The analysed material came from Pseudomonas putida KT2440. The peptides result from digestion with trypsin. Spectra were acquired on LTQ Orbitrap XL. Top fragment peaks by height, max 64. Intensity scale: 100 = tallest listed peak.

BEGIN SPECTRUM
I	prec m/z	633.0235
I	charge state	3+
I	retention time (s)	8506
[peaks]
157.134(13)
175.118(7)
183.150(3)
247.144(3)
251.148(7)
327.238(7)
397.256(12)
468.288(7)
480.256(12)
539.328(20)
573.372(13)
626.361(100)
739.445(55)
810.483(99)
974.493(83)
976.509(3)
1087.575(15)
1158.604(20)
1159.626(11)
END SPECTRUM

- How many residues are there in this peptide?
  Residues: 19.

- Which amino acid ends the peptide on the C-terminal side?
  K = lysine.

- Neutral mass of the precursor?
  It is 1896.049 Da, since (m/z − 1.00728) × 3 gives that value.

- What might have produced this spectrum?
  KVVFVGDGDGIALSAAHLK
Probability correct: 99%

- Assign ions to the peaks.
  247.14 → int(VF)
251.15 → int(HL)
327.24 → b3
397.26 → y3
468.29 → y4
539.33 → y5
573.37 → b5
626.36 → y6
739.45 → y7
810.48 → y8
974.49 → b10
1087.58 → b11
1158.60 → b12

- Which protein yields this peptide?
  N(4)-bis(aminopropyl)spermidine synthase C-terminal domain-containing protein (PP_5395, Q88BY9), residues 53 to 71.

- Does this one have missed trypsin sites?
  The sequence shows 1: after K1.